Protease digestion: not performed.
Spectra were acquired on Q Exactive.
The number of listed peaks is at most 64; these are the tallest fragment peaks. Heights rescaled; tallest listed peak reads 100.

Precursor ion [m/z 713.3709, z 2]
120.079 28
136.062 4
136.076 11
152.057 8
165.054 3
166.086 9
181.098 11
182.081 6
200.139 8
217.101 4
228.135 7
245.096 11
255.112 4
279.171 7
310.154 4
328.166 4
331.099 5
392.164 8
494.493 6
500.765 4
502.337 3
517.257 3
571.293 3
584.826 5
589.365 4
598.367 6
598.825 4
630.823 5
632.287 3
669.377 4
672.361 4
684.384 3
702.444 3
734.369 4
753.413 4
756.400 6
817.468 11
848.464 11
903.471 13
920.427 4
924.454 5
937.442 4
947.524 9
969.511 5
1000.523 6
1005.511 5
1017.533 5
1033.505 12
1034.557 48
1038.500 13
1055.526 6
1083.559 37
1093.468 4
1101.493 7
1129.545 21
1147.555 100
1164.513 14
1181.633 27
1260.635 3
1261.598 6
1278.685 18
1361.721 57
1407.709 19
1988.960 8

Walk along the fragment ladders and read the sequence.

The 2+ precursor ion, m/z 713.3709, has neutral mass 1424.727 Da.

y series, C-terminal residue first, counted from water plus a proton (19.018):
y1 166.086: +147.068 = F
y2 279.171: +113.085 = L/I
y ion 848.464: +569.293 = a gap (residues unknown)
y ion 947.524: +99.060 = V
y ion 1034.557: +87.033 = S
y ion 1181.633: +147.076 = F
y ion 1278.685: +97.052 = P
Beyond the last y ion, up to the whole peptide (MH+): 147.05 = M(+15.99)

b series, reading in from the N-terminus, initial value a proton (1.007):
b2 245.096: +244.089 = a gap that could be D + E, or M(+15.99) + P
b3 392.164: +147.068 = F
b ion 734.369: +342.205 = a gap (residues unknown)
b ion 920.427: +186.058 = a gap that could be A + D, or E + G
b ion 1033.505: +113.078 = L/I
b ion 1147.555: +114.050 = N
b ion 1260.635: +113.080 = L/I
Gap from the last b ion to MH+ - H2O: 147.09 = F

Joining the ladders at b 734.369 and y 848.464: 156.09 = R

Sequence with mass gaps: M(ox)PFSVR<186.058>LNLF. Read L as L or I.

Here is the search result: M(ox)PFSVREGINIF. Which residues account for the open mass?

EG weighs 186.064, for the gap of 186.058.
The peptide's calculated mass is 1424.712 Da.

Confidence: almost certain, 99%
Ions assigned: immonium F 120.079 | y1 166.086 | b2-CH4SO 181.098 | internal IN-CO 200.139 | a2 217.101 | internal IN 228.135 | b2 245.096 | y2 279.171 | b3-CH4SO 328.166 | b3 392.164 | b9++ 517.257 | b11++ 630.823 | b6 734.369 | y7 848.464 | b8 920.427 | y8 947.524 | b9-CH4SO 969.511 | y9-NH3 1017.533 | b9 1033.505 | y9 1034.557 | b10-CH4SO 1083.559 | b10-H2O 1129.545 | b10 1147.555 | y10 1181.633 | b11 1260.635 | y11 1278.685